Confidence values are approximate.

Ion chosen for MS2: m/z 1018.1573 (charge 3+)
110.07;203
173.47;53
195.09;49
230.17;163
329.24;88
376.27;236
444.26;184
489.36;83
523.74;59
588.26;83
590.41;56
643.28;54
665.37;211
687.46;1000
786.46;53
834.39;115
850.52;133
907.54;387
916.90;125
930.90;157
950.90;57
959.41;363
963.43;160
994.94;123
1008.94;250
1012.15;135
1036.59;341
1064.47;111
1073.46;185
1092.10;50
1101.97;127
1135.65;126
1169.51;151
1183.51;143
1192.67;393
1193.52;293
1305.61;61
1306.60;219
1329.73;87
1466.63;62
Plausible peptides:
1. [+229.1629]-VDC[+57.0215]TEETELC[+57.0215]QEHGVEGYPTLK[+229.1629] (confidence 99%)
PTMs: a TMT 6/10/11-plex tag on the N-terminus, carbamidomethylation on C3, carbamidomethylation on C10 and a TMT 6/10/11-plex tag on K22
Chemical formula: C124[13C]8H208N30[15N]2O46S2
Calculated mass: 3051.4571 Da
Precursor mass error: -2.3 ppm
Interpreted peaks:
imm H	110.07
internal-HG	195.09
intact tag	230.17
b1	329.24
y1	376.27
b2	444.26
y2	489.36
y3	590.41
y10(2+)	665.37
y4	687.46
b5	834.39
y5	850.52
y6	907.54
b13(2+)	930.90
b14-17(2+)	950.90
b14(2+)	959.41
b6	963.43
b15(2+)	1008.94
precursor-18(3+)	1012.15
y7	1036.59
b7	1064.47
b16(2+)	1073.46
b17(2+)	1101.97
y8	1135.65
b18(2+)	1183.51
y9	1192.67
b8	1193.52
b9	1306.60
y10	1329.73
b10	1466.63

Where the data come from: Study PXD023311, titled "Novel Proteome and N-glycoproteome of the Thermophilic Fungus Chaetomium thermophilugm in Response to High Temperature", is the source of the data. Derived from Thermochaetoides thermophila. Peptides were produced with trypsin as the protease. Mass spectrometer: Q Exactive Plus. Fragmentation method: HCD.